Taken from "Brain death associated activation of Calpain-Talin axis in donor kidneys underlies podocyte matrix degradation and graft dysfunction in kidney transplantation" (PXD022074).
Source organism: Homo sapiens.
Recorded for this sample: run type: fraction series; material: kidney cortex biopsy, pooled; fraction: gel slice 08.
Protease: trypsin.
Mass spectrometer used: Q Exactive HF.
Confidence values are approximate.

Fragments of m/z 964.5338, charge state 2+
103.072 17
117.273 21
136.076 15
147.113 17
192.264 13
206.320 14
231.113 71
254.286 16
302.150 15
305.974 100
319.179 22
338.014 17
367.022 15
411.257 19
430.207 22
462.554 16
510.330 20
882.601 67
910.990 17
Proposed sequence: (+26)-FGAQNEEMLPSILVLLK (about even)
Neutral mass: 1927.053 Da
Assigned peaks: y1 +K = 147.113 | y8 = 882.601 | b2 +(+26)-FG = 231.113 | b3 +A = 302.150 | b4 +Q = 430.207 | LPSI internal = 411.257 | PSILV internal = 510.330